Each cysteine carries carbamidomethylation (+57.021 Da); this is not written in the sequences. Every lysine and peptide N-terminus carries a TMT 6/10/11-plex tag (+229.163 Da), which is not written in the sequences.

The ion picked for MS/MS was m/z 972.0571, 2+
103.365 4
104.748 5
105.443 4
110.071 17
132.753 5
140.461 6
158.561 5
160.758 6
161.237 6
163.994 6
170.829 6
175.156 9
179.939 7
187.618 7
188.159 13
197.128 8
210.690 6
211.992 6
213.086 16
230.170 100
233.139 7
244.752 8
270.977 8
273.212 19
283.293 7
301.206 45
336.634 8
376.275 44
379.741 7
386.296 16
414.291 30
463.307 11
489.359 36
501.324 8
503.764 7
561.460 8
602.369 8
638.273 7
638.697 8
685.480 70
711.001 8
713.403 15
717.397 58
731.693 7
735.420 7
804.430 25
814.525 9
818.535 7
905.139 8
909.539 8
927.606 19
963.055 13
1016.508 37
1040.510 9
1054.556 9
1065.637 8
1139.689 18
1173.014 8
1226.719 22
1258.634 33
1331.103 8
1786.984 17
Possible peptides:
1) AISTDSPDLEPVLK	0.99
Chemical formula: C81[13C]8H149N17[15N]2O28
Theoretical neutral mass: 1942.1029 Da
Mass error: -1.6 ppm
Matched intensity: 66%
Cleavages seen: 11 of 13
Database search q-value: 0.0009
Measured neutral mass: 1942.100 Da
Cleavage: one end was not made by the enzyme
What each peak is:
- int(PV), 197.13
- int(PD), 213.09
- whole tag, 230.17
- a1, 273.21
- b1, 301.21
- y1, 376.28
- a2, 386.30
- b2, 414.29
- y2, 489.36
- b3, 501.32
- b4, 602.37
- y4, 685.48
- b5, 717.40
- b6, 804.43
- y5, 814.53
- y6, 927.61
- precursor-18(2+), 963.06
- b8, 1016.51
- y8, 1139.69
- y9, 1226.72
- b10, 1258.63

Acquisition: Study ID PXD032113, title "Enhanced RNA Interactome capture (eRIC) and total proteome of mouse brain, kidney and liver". In terms of species, the sample is from Mus musculus. Conditions of this sample: strain: C57BL/6J; genotype: wild type. The sample was digested using trypsin. The peptides were measured on Orbitrap Fusion Lumos.